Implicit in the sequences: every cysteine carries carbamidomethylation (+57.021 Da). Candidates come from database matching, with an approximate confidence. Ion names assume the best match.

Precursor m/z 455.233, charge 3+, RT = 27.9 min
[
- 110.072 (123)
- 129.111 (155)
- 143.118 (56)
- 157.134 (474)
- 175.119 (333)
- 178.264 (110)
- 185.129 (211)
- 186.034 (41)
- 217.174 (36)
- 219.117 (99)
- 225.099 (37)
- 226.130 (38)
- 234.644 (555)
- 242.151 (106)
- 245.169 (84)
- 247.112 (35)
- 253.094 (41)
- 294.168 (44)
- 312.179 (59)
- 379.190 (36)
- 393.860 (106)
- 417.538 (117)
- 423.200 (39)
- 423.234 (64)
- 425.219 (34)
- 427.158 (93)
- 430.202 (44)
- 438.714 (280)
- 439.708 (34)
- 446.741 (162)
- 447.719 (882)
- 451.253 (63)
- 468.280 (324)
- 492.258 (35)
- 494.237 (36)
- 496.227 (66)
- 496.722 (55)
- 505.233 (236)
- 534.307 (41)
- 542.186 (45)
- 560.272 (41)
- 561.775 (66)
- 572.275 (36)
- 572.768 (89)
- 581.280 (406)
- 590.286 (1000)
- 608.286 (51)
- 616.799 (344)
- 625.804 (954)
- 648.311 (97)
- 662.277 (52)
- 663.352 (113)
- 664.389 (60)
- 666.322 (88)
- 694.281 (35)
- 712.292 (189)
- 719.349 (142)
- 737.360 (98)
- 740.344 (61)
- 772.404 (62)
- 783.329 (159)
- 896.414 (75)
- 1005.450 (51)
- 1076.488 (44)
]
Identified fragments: 175.119 (y1), 468.280 (y3), 234.644 (y3++), 379.190 (y6++), 447.719 (y7++), 505.233 (y8++), 561.775 (y9++), 590.286 (y10++), 393.860 (y10+++), 625.804 (y11++), 417.538 (y11+++), 185.129 (b2), 242.151 (b3), 896.414 (b9), 451.253 (y3-NH3), 226.130 (y3-NH3++), 740.344 (y6-NH3), 438.714 (y7-H2O++), 496.227 (y8-H2O++), 496.722 (y8-NH3++), 581.280 (y10-H2O++), 616.799 (y11-H2O++), 439.708 (b9-H2O++), 157.134 (a2), 225.099 (HS internal), 253.094 (DH internal), 294.168 (HR internal), 423.200 (GLDH internal), 427.158 (DHSS internal), 110.072 (imm(H))
Rank 1: LAGLDHSSDHRR [high, 99%]
Mods: none | Formula: C55H90N22O19 | Calculated monoisotopic mass: 1362.6753 Da | Bond coverage: 8 of 11 | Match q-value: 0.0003 | Protein match: Protease II protein (ptrB, Q2KAV5) | Species: Rhizobium etli

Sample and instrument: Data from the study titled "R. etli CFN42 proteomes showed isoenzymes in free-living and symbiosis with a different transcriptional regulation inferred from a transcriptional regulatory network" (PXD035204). In terms of species, the sample is from Rhizobium etli CFN 42. Sample details: strain: CFN42; material: free-living cells; setting: free-living culture; time: 6 h growth; medium: minimal medium with ammonium chloride and succinate. Proteins were proteolysed with trypsin. Instrument used: LTQ. Fragmentation used: HCD.